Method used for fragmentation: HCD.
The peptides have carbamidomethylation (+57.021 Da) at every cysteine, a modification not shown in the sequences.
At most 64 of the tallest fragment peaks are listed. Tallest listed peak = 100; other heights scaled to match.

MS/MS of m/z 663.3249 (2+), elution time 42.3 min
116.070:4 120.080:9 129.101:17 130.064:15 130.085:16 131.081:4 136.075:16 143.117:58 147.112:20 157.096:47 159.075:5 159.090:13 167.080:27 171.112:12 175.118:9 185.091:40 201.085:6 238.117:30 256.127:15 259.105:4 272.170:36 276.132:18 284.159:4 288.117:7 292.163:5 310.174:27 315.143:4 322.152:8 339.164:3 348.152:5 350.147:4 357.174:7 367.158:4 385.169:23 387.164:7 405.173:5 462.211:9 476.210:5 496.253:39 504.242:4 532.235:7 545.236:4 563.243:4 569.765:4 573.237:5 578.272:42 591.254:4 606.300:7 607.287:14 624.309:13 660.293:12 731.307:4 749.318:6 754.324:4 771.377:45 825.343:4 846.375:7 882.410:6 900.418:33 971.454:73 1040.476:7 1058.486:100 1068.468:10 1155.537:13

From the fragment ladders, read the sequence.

The precursor ion (m/z 663.3249, charge 2+) has a neutral mass of 1324.635 Da.

Take water plus a proton (19.018) as the start and read the y series from the C-terminus:
y1 147.112: +128.094 = K
y2 310.174: +163.062 = Y
y3 496.253: +186.079 = W
y4 624.309: +128.056 = Q
y5 771.377: +147.068 = F
y6 900.418: +129.041 = E
y7 971.454: +71.036 = A
y8 1058.486: +87.032 = S
y9 1155.537: +97.051 = P
Delta (MH+ - last y): 170.11 = a gap that may be A + V, or G + L/I (this step gives no order)

What the steps support is [170.11 Da]PSAEFQWYK; they leave the rest open.

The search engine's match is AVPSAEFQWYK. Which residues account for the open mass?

AV weighs 170.106, for the gap of 170.11.
The whole peptide comes to 1324.645 Da, against 1324.635 measured.

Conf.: confident
Ion assignments:
1058.486 y8
971.454 y7
143.117 a2
157.096 int(PS-CO)
771.377 y5
578.272 y9 2+
185.091 int(PS)
496.253 y3
900.418 y6
238.117 int(PSA-H2O)
310.174 y2
167.080 int(PS-H2O)
385.169 int(PSAE)
147.112 y1
276.132 int(FQ)
129.101 y1-H2O
130.085 y1-NH3
136.075 immonium Y
256.127 int(PSA)
607.287 y4-NH3
624.309 y4
1155.537 y9
159.090 immonium W
660.293 int(PSAEFQ)
171.112 b2
120.080 immonium F
462.211 int(FQW)
322.152 int(WY-CO)
387.164 int(EFQ-H2O)
606.300 y4-H2O
1040.476 y8-H2O
532.235 int(PSAEF)
288.117 int(SAE)
201.085 int(AE)
882.410 y6-H2O
292.163 y2-H2O
405.173 int(EFQ)
159.075 int(SA)
348.152 int(AEF)
476.210 int(AEFQ)
591.254 int(EFQW)
350.147 int(WY)
315.143 int(QW)
131.081 int(SA-CO)
284.159 int(VPS)
569.765 y9-NH3 2+